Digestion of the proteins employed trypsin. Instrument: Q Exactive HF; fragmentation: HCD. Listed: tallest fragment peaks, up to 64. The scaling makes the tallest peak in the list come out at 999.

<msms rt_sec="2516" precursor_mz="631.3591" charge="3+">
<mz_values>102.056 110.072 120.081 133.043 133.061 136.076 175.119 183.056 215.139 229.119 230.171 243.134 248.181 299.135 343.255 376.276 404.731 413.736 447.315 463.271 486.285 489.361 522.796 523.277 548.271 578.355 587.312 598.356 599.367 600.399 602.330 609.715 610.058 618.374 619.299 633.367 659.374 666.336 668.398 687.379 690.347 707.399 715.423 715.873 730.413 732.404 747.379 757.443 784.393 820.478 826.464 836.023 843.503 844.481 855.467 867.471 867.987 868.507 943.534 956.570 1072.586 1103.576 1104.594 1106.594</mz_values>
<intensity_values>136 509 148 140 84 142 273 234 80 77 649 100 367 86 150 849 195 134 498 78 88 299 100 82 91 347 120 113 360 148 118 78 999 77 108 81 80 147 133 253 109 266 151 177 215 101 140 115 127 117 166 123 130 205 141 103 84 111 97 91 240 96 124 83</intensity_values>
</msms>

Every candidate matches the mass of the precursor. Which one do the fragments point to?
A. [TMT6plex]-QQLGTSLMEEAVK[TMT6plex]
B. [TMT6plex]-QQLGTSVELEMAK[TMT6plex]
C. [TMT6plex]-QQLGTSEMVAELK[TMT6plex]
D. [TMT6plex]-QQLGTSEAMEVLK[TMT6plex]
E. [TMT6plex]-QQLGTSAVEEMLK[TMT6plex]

Choice B, [TMT6plex]-QQLGTSVELEMAK[TMT6plex]. The counts of b and y ions that match are 5 for A, 11 for B, 6 for C, 6 for D and 6 for E.

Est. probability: 0.99
Annotated peaks:
376.276	y1
447.315	y2
578.355	y3
707.399	y4
820.478	y5
486.285	b2
599.367	b3
757.443	b5
844.481	b6
943.534	b7
1072.586	b8
826.464	b6-H2O
102.056	immonium E
230.171	intact tag